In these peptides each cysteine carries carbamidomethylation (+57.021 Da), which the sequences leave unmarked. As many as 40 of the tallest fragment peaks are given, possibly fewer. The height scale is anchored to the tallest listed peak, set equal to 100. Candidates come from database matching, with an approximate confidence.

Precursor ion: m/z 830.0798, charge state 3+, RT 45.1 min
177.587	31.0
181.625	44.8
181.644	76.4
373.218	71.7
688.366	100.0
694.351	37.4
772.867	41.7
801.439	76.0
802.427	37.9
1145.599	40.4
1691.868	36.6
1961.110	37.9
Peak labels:
ion	m/z
y6	688.366
b7	801.439
y3	373.218
b12++	694.351
Potential peptides:
1. YVRPLGDTQIDEDNAISLDPTR (prob. 0.60)

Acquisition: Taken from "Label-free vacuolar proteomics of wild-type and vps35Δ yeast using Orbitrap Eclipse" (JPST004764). The analysed material came from Saccharomyces cerevisiae. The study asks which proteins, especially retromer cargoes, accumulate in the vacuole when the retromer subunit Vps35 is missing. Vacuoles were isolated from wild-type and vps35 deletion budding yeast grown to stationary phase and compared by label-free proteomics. Sample details: strain: BY4741; material: isolated vacuoles; genotype: vps35 deletion; time: stationary phase. The proteins had been digested by trypsin. MS instrument: Orbitrap Eclipse | fragmentation: HCD.